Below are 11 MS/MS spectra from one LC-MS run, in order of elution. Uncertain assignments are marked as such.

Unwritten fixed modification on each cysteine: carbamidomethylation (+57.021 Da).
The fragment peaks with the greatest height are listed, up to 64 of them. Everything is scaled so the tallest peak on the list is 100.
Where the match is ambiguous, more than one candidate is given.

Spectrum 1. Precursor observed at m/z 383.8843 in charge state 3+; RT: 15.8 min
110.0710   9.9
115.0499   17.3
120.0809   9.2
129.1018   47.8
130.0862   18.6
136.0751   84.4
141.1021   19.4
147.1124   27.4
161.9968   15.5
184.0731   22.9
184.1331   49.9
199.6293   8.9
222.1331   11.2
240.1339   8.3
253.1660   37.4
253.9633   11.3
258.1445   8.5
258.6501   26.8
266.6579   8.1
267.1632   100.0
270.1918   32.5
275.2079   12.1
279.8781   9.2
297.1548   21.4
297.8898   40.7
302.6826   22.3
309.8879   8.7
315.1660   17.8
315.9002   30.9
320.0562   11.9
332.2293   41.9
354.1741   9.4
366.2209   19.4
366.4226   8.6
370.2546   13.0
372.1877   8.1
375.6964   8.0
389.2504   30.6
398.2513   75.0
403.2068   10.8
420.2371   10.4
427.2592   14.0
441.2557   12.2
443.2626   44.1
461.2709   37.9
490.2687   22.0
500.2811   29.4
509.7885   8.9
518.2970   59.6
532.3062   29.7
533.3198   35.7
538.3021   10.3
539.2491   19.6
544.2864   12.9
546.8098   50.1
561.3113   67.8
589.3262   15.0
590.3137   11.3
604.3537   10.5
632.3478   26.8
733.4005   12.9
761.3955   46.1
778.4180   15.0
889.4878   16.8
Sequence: LRQYAEK(gg)K - confident, 99%
Modified residues: a diglycine remnant of ubiquitin on K7
Theoretical neutral mass: 1148.6302 Da
Mass error: +0.8 ppm
Bond coverage: 6 of 7
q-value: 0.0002
Protein: Elongation factor 1-delta (Eef1d, P57776)
Protein positions: 179-186
Precursor neutral mass: 1148.631 Da
Assignments:
y1-H2O: 129.1018
y1-NH3: 130.0862
imm(Y): 136.0751
y1: 147.1124
b3^2: 199.6293
b2-NH3: 253.1660
b2: 270.1918
a3: 370.2546
y2: 389.2504
b3: 398.2513
y3-H2O: 500.2811
y3: 518.2970
a4: 533.3198
b4-NH3: 544.2864
b4: 561.3113
y4: 589.3262
a5: 604.3537
b5: 632.3478
a6: 733.4005
b6: 761.3955

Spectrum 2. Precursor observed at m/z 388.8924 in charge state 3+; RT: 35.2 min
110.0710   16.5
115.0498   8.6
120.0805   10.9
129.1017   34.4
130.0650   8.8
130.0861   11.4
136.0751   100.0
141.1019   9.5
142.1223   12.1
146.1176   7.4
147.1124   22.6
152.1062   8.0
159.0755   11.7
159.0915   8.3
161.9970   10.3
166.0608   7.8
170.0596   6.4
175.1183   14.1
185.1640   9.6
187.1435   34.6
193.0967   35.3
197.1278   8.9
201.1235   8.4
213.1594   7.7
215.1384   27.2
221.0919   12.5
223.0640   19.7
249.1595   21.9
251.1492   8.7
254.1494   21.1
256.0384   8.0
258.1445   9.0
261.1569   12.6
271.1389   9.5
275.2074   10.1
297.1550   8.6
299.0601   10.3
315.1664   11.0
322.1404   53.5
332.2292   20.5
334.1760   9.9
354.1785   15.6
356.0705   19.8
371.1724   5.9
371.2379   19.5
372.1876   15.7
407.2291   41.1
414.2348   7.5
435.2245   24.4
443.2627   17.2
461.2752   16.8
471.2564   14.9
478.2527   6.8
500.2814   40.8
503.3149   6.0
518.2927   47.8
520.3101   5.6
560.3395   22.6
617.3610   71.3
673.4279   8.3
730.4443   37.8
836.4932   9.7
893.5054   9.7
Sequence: ITGYIVEK(gg)K - confident, 99%
Modified residues: a diglycine remnant of ubiquitin on K8
Theoretical neutral mass: 1163.6550 Da
Mass error: +0.3 ppm
Bond coverage: 6 of 8
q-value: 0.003
Protein: Titin (Ttn, A2ASS6)
Precursor neutral mass: 1163.655 Da
Assignments:
y1-H2O: 129.1017
y1-NH3: 130.0861
imm(Y): 136.0751
y1: 147.1124
a2: 187.1435
b2-H2O: 197.1278
b2: 215.1384
b3-H2O: 254.1494
internal TGY: 322.1404
internal GYI: 334.1760
y2-H2O: 371.2379
a4: 407.2291
b4: 435.2245
internal VEK(gg): 471.2564
y3-H2O: 500.2814
y3: 518.2927
y4: 617.3610
y5: 730.4443
y6: 893.5054

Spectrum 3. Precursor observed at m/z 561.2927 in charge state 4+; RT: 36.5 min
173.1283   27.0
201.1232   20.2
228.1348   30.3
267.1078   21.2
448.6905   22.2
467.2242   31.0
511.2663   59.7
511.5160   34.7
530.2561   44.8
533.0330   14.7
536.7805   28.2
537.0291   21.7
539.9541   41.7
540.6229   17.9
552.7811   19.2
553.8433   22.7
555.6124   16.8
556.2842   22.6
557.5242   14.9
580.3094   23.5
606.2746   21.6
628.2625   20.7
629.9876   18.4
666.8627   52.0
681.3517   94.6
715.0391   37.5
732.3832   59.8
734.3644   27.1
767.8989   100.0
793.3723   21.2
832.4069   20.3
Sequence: VTHELQAMK(gg)DKIKENSEK - likely, 80%; alternatively VTHELQAMKDK(gg)IKENSEK - unlikely, 15%
Protein: 26S proteasome regulatory subunit 6A (Psmc3, O88685)
Protein positions: 65-82
Precursor neutral mass: 2241.142 Da
Assignments (best match):
a2: 173.1283
b2: 201.1232
internal HE: 267.1078
b4: 467.2242
y16^4: 511.2663
y16^4 iso1: 511.5160
y9-H2O^2: 536.7805
b5: 580.3094
y5: 606.2746
y10^2: 666.8627
y16^3: 681.3517
y17^3: 715.0391
y11^2: 732.3832
y6: 734.3644
y12^2: 767.8989

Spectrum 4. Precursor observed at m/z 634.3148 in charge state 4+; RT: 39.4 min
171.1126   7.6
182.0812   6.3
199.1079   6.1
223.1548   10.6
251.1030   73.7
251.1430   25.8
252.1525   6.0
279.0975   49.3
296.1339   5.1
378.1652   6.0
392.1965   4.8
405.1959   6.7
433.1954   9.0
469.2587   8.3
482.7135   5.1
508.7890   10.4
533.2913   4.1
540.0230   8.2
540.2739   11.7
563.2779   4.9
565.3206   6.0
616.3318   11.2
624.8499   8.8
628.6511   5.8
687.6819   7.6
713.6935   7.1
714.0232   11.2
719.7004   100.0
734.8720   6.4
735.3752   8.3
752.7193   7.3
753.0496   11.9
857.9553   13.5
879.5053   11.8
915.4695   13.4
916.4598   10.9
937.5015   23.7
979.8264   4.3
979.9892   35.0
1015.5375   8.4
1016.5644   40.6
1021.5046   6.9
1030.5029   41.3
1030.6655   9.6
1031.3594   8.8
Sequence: DYVPTEDSPRLEVENKGDK(gg)TK - unlikely, 35%; alternatively DYVPTEDSPRLEVENKGDKTK(gg) - unlikely, 35%; alternatively DYVPTEDSPRLEVENK(gg)GDKTK - unlikely, 15%
Protein: Myomesin-1 (Myom1, Q62234)
Protein positions: 1156-1176
Precursor neutral mass: 2533.230 Da
Assignments (best match):
internal PT-CO: 171.1126
internal PT: 199.1079
a2: 251.1030
b2: 279.0975
b3: 378.1652
y18^4: 540.0230
y18^4 iso1: 540.2739
y18^3: 719.7004
y19^3: 752.7193
y19^3 iso1: 753.0496
y14^2: 857.9553
y15^2: 915.4695
y16^2: 979.9892
y17-H2O^2: 1021.5046

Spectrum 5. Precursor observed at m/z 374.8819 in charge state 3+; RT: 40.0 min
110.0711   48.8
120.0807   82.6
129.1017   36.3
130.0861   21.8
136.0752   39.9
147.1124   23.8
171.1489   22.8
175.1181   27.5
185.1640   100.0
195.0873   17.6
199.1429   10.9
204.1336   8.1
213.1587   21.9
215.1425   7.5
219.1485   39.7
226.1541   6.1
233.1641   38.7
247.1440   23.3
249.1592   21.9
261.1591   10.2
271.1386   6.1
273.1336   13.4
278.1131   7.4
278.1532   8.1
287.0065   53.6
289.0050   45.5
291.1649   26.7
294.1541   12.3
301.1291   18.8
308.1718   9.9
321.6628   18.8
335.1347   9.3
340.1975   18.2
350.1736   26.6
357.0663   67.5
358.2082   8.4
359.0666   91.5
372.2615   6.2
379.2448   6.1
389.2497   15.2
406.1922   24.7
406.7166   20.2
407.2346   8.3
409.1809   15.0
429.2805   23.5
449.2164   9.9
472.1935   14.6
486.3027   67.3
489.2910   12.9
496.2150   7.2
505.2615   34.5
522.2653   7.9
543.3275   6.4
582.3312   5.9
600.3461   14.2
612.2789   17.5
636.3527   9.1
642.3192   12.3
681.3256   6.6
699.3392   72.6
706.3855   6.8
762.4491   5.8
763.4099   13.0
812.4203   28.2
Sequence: VFIYNPK(gg)K - confident, 99%
Modified residues: a diglycine remnant of ubiquitin on K7
Theoretical neutral mass: 1121.6233 Da
Mass error: +0.5 ppm
Bond coverage: 6 of 7
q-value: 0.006
Protein: Kelch-like protein 41 (Klhl41, A2AUC9)
Protein positions: 465-472
Precursor neutral mass: 1121.624 Da
Assignments:
imm(F): 120.0807
y1-H2O: 129.1017
y1-NH3: 130.0861
imm(Y): 136.0752
y1: 147.1124
a2: 219.1485
b2: 247.1440
y2: 389.2497
y3: 486.3027
y4-H2O: 582.3312
y4: 600.3461
y5: 763.4099

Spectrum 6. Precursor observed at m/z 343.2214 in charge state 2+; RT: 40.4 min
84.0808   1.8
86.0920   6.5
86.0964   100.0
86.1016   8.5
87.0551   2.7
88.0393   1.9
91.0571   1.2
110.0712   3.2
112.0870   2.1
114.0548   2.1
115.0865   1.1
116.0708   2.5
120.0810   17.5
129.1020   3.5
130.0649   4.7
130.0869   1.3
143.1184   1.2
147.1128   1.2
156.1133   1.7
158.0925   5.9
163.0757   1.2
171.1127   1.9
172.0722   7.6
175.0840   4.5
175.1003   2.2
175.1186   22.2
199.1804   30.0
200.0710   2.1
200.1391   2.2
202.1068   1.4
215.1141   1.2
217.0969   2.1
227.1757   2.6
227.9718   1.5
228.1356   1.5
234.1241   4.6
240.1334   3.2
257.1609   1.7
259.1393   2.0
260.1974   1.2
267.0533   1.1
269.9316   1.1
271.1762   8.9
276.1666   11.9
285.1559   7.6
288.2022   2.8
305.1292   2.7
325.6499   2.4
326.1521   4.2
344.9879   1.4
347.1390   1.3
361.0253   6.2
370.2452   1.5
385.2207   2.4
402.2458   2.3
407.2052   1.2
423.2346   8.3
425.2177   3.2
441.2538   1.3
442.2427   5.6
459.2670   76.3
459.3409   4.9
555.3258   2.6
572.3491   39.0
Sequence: LLGLGGR - probable, 90%
Modified residues: none
Theoretical neutral mass: 684.4283 Da
Mass error: -0.0 ppm
Bond coverage: 4 of 6
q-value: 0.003
Protein: Transmembrane protein 70, mitochondrial (Tmem70, Q921N7)
Protein positions: 2-8
Precursor neutral mass: 684.428 Da
Assignments:
imm(L/I): 86.0964
imm(R-NH3): 112.0870
internal LG-CO: 143.1184
y1-NH3: 158.0925
internal LG: 171.1127
y1: 175.1186
a2: 199.1804
y2-NH3: 215.1141
b2: 227.1757
internal GLG: 228.1356
internal GLGG: 285.1559
y4-NH3: 385.2207
y4: 402.2458
y5-NH3: 442.2427
y5: 459.2670
y6-NH3: 555.3258
y6: 572.3491

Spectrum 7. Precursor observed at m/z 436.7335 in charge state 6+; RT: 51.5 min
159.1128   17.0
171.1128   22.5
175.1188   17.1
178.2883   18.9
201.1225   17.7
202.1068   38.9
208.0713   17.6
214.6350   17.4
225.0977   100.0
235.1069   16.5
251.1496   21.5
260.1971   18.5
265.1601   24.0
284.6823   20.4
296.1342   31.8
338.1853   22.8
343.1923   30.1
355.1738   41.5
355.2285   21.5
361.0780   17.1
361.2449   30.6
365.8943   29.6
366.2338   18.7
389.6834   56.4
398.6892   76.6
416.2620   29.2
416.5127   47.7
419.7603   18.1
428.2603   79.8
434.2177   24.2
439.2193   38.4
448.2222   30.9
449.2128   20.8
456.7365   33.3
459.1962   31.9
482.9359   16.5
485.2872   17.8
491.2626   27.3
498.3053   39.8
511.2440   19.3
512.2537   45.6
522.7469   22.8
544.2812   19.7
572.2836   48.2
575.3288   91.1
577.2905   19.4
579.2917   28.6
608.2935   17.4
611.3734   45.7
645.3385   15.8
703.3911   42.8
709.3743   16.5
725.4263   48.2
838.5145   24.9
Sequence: SHAYIHSVQFSHHVFLNLHTLK - confident, 99%
Modified residues: none
Theoretical neutral mass: 2614.3557 Da
Mass error: +0.6 ppm
Bond coverage: 14 of 21
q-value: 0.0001
Protein: Ubiquitin carboxyl-terminal hydrolase 39 (Usp39, Q3TIX9)
Protein positions: 149-170
Precursor neutral mass: 2614.357 Da
Assignments:
b2: 225.0977
internal AY: 235.1069
internal IH: 251.1496
y2: 260.1971
b3: 296.1342
b6^2: 355.1738
y3: 361.2449
b7-H2O^2: 389.6834
b7^2: 398.6892
y7^2: 419.7603
b8-H2O^2: 439.2193
b8^2: 448.2222
b4: 459.1962
y4: 498.3053
b13^3: 511.2440
b9^2: 512.2537
b5: 572.2836
y6: 725.4263
y7: 838.5145

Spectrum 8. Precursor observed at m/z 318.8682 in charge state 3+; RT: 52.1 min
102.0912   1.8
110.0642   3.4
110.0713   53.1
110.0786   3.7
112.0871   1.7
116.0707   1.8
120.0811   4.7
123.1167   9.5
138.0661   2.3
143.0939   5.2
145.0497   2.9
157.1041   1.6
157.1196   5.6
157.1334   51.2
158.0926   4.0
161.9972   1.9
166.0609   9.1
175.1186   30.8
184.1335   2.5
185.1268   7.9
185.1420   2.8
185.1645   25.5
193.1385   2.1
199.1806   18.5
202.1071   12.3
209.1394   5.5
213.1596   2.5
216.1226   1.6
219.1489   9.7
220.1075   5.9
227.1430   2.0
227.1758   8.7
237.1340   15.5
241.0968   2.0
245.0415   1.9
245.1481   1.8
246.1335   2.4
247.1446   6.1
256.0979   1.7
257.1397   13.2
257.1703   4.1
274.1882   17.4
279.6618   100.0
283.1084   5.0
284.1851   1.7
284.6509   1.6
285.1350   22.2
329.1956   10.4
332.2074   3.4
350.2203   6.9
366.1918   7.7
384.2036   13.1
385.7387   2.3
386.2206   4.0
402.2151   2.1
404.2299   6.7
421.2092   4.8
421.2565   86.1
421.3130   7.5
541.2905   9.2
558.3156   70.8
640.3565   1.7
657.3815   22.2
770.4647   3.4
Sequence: ALLVHFVR - confident, 99%
Modified residues: none
Theoretical neutral mass: 953.5811 Da
Mass error: +1.8 ppm
Bond coverage: 6 of 7
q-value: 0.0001
Protein: Obscurin (Obscn, A2AAJ9)
Protein positions: 3791-3798
Precursor neutral mass: 953.583 Da
Assignments:
imm(H): 110.0713
imm(R-NH3): 112.0871
imm(F): 120.0811
a2: 157.1334
y1-NH3: 158.0926
y1: 175.1186
b2: 185.1268
internal LV-CO: 185.1645
internal LL-CO: 199.1806
internal VH-CO: 209.1394
internal LV: 213.1596
internal FV-CO: 219.1489
internal LL: 227.1758
internal VH: 237.1340
internal FV: 247.1446
internal HF-CO: 257.1397
y2: 274.1882
y4^2: 279.6618
internal HF: 285.1350
y5^2: 329.1956
b6-H2O^2: 332.2074
internal LVH: 350.2203
internal VHF: 384.2036
y6^2: 385.7387
y3-NH3: 404.2299
y3: 421.2565
y4-NH3: 541.2905
y4: 558.3156
y5-NH3: 640.3565
y5: 657.3815
y6: 770.4647

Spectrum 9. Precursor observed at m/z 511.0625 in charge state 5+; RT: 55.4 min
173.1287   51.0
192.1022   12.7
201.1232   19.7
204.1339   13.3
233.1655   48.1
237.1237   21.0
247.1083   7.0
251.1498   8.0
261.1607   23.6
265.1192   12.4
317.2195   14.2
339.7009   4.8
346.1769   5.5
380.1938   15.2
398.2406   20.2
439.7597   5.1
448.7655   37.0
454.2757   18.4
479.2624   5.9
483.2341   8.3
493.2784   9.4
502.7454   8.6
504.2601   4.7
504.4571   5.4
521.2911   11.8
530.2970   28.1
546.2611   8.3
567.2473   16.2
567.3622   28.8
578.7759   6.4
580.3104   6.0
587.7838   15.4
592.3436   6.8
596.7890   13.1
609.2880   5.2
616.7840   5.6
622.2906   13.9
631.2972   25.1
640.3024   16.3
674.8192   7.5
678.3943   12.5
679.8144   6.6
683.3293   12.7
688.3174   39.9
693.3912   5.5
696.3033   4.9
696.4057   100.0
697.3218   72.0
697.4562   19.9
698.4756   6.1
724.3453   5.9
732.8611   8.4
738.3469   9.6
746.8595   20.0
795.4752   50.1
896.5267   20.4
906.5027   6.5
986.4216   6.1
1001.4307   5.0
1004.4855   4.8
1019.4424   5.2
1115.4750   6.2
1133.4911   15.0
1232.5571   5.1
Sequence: FIFKESHDSTSNVYTVELHIGK - confident, 99%
Modified residues: none
Theoretical neutral mass: 2550.2755 Da
Mass error: +0.3 ppm
Bond coverage: 14 of 21
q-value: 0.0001
Protein: Myosin-binding protein C, fast-type (Mybpc2, Q5XKE0)
Protein positions: 100-121
Precursor neutral mass: 2550.276 Da
Assignments:
internal TV-CO: 173.1287
internal TV: 201.1232
y2: 204.1339
a2: 233.1655
internal YT-CO: 237.1237
internal YT-H2O: 247.1083
internal LH: 251.1498
b2: 261.1607
internal YT: 265.1192
y3: 317.2195
y6-H2O^2: 339.7009
internal ELH: 380.1938
y7^2: 398.2406
y8-H2O^2: 439.7597
y8^2: 448.7655
y4: 454.2757
internal VELH: 479.2624
internal ELHI: 493.2784
b8^2: 502.7454
y9-H2O^2: 521.2911
y9^2: 530.2970
b9^2: 546.2611
y5: 567.3622
b10-H2O^2: 587.7838
b10^2: 596.7890
b11-H2O^2: 631.2972
b11^2: 640.3024
y6-H2O: 678.3943
b12-H2O^2: 688.3174
y6: 696.4057
b12^2: 697.3218
b13-NH3^2: 738.3469
b13^2: 746.8595
y7: 795.4752
y8: 896.5267
b8: 1004.4855

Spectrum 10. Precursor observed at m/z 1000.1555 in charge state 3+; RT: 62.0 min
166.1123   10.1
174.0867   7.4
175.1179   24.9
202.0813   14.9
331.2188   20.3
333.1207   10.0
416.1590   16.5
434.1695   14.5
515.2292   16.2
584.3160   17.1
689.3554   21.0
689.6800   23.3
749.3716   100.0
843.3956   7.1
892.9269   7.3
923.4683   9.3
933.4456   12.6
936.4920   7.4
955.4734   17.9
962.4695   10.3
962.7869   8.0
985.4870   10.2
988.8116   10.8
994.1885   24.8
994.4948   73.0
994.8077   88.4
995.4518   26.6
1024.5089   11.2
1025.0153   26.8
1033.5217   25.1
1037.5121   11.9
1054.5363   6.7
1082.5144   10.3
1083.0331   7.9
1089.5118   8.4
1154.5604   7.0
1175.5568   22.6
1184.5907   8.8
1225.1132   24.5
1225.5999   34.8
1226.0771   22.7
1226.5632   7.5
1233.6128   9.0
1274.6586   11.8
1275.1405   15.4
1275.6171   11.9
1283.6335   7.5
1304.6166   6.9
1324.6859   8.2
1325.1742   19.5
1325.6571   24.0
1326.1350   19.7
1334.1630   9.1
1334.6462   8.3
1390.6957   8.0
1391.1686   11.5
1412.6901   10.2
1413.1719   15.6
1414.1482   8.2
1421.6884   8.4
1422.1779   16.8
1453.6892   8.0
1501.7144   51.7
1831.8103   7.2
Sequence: NSMTVVWDRPTVDGGSEINGYFLERR - probable, 90%
Modified residues: none
Theoretical neutral mass: 2997.4403 Da
Mass error: +1.5 ppm
Bond coverage: 11 of 25
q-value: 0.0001
Protein: Titin (Ttn, A2ASS6)
Protein positions: 28869-28894
Precursor neutral mass: 2997.445 Da
Assignments:
y2^2: 166.1123
a2: 174.0867
y1: 175.1179
b2: 202.0813
y2: 331.2188
b3: 333.1207
b4-H2O: 416.1590
b4: 434.1695
b5-H2O: 515.2292
y9^2: 584.3160
y13^2: 749.3716
b16-NH3^2: 843.3956
y7-NH3: 923.4683
y17^2: 955.4734
precursor-NH3^3: 994.4948
y18-H2O^2: 1024.5089
y18-NH3^2: 1025.0153
y18^2: 1033.5217
y8-NH3: 1037.5121
y8: 1054.5363
y19-NH3^2: 1082.5144
b9: 1089.5118
y20-NH3^2: 1175.5568
y21-NH3^2: 1225.1132
y21^2: 1233.6128
y23-H2O^2: 1324.6859
y23-NH3^2: 1325.1742
y24-NH3^2: 1390.6957
b25^2: 1412.6901
b13: 1501.7144
b17: 1831.8103

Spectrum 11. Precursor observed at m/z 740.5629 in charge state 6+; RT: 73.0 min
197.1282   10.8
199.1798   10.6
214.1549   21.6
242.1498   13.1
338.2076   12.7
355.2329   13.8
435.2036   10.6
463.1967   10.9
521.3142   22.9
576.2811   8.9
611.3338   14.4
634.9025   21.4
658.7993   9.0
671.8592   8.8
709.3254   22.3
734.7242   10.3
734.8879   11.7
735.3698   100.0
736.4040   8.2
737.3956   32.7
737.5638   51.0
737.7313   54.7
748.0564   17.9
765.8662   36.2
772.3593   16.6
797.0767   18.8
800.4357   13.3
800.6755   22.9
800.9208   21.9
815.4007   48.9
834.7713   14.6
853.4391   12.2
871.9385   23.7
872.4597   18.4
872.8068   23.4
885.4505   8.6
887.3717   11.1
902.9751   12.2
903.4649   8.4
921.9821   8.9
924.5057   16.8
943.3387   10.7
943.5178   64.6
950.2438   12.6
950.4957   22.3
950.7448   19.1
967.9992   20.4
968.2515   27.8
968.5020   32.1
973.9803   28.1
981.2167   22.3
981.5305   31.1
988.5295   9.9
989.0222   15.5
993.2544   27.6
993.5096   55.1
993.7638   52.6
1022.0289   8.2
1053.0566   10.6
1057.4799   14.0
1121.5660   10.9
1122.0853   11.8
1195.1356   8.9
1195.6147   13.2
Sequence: QLLLTADDRVNPCIGGVILFHETLYEKADDGRPFPQVIK - likely, 70%; alternatively QLLLTADDRVNPCIGGVILFHETLYQKADDGRPFPQVIK selected as M+1 - unlikely, 20%
Precursor neutral mass: 4437.334 Da
Assignments (best match):
a2: 214.1549
b2: 242.1498
b3-NH3: 338.2076
b3: 355.2329
y9^2: 521.3142
b11-H2O^2: 611.3338
y12^2: 671.8592
precursor-H2O^6: 737.5638
precursor-NH3^6: 737.7313
y14^2: 800.4357
b8-NH3: 853.4391
y22^3: 872.8068
b17-H2O^2: 902.9751
b17-NH3^2: 903.4649
b18^2: 968.5020
y26^3: 981.5305
y17^2: 989.0222
y19^2: 1122.0853
y20^2: 1195.6147

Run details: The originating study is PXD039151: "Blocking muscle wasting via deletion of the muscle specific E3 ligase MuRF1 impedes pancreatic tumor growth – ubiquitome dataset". The biological source of the sample is Mus musculus. The study asks whether the muscle-specific E3 ubiquitin ligase MuRF1 is required for muscle wasting caused by pancreatic cancer. Wild-type and MuRF1 knockout mice received orthotopic KPC pancreatic tumor cells or saline (sham), and tibialis anterior muscles were collected over tumor progression. This dataset covers the ubiquitinome, measured on pooled muscle samples per group. Tibialis anterior muscles pooled per group (3-6 mice), proteins extracted and trypsin digested, diGly (K-ε-GG) peptides enriched with the PTMScan Ubiquitin Remnant Motif kit, LC-MS/MS on Orbitrap Fusion Lumos. Recorded for this sample: material: tibialis anterior muscle (pooled); extract: diGly (K-ε-GG) ubiquitin remnant peptide enrichment. The proteins were cleaved with trypsin. The fragmentation method was HCD, and the measurements were made on Orbitrap Fusion Lumos.